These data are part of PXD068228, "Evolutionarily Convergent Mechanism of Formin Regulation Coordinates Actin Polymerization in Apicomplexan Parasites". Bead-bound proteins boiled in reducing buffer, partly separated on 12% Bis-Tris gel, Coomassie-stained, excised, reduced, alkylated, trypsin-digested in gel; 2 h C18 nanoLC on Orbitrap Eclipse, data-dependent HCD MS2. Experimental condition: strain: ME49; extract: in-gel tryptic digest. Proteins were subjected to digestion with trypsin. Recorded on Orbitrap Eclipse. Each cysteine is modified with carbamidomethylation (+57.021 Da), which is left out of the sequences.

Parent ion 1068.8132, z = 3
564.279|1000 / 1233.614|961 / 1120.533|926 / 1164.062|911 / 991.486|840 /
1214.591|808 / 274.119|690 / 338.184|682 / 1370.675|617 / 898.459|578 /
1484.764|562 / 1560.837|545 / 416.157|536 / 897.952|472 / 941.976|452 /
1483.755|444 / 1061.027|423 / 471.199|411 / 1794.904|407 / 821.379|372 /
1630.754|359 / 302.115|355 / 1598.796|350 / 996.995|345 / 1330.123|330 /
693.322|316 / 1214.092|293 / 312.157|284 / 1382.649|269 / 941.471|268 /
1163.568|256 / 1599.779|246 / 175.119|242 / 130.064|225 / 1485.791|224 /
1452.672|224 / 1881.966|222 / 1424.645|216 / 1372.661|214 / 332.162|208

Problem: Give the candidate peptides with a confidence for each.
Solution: DWGGMCATGMQQSPVDLHIEGLQEPEYR [firm, 99%]

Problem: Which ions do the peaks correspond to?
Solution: {"175.119": "y1", "274.119": "a2", "302.115": "b2", "312.157": "internal-PVD", "338.184": "y2", "416.157": "b4", "564.279": "y4", "693.322": "y5", "821.379": "y6", "897.952": "y15^2+", "898.459": "y15^2+ isotope", "941.471": "y16^2+", "941.976": "y16^2+ isotope", "991.486": "y8", "996.995": "y17-NH3^2+", "1061.027": "y18-NH3^2+", "1120.533": "y9", "1163.568": "y20^2+", "1214.092": "y21^2+", "1214.591": "y21^2+ isotope", "1233.614": "y10", "1370.675": "y11", "1483.755": "y12", "1484.764": "y12 isotope", "1598.796": "y13", "1794.904": "y15"}

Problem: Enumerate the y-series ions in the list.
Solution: y1, y2, y4, y5, y6, y8, y9, y10, y11, y12, y13, y15, y16, y20 and y21.

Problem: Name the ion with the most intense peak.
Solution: m/z 564.279 = y4; the last 4 residues (PEYR), charge 1+.

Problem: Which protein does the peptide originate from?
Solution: Alpha-carbonic anhydrase domain-containing protein (TGME49_297070, S8FBC4), residues 129 to 156.